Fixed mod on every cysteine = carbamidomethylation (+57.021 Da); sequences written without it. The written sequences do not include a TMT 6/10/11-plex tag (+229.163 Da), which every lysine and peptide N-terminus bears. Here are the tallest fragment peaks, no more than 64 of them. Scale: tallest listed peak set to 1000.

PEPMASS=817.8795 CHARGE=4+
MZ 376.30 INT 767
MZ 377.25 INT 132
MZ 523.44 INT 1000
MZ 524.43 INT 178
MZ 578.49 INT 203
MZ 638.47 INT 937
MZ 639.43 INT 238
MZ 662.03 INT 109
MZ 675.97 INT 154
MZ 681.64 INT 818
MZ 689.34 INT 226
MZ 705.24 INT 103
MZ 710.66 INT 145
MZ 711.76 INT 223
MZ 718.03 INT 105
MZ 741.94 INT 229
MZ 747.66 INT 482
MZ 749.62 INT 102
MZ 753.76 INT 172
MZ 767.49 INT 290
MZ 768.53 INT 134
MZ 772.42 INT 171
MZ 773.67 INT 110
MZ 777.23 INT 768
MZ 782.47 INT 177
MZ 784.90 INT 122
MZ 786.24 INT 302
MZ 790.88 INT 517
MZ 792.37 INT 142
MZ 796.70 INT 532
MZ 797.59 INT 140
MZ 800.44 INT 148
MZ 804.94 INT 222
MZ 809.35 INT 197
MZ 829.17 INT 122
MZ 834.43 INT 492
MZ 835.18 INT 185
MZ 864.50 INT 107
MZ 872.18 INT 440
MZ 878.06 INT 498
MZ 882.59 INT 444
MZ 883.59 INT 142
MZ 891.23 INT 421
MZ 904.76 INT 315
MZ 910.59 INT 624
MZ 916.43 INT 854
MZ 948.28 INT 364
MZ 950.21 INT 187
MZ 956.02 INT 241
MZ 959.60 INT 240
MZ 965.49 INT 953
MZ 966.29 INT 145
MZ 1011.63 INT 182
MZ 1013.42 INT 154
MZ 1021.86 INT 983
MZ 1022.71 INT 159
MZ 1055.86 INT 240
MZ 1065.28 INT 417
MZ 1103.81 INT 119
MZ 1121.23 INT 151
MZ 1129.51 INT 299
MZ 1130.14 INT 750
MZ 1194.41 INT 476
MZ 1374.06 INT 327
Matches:
1. DGTWPSAQLHVM(ox)NNNMSEEDEDFK	0.70
2. DGTWPSAQLHVMNNNM(ox)SEEDEDFK	0.25
Protein's organism: Homo sapiens
Neutral mass: 3267.489 Da
Ions assigned (first sequence): 376.30: y1+, 377.25: y1+ isotope, 523.44: y2+, 524.43: y2+ isotope, 638.47: y3+, 639.43: y3+ isotope, 662.03: b10++, 689.34: b4+, 711.76: b11++, 767.49: y4+, 768.53: y4+ isotope, 784.90: b12++, 864.50: y5-H2O+, 882.59: y5+, 883.59: y5+ isotope, 956.02: b15++, 1011.63: y6+, 1021.86: b16++, 1065.28: b17++, 1129.51: b18++, 1194.41: b19++, 1374.06: b22++

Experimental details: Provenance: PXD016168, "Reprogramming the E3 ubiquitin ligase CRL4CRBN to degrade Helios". Sample: Homo sapiens. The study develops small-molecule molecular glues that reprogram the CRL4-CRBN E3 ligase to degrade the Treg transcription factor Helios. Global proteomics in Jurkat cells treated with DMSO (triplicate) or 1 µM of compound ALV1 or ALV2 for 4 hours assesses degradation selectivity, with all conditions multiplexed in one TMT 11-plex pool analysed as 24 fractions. Sample conditions: run type: fraction series; strain: Jurkat; material: cells; health: T-cell acute lymphoblastic leukemia cell line; time: 4 hours; tmt channels: vehicle (DMSO) x3, ALV1 1 µM, ALV2 1 µM; fraction: 17. Enzymatic digestion was performed using trypsin. Instrument: Orbitrap Fusion Lumos (fragmentation by CID). Fragments were measured at unit resolution, so match them within 0.5 m/z.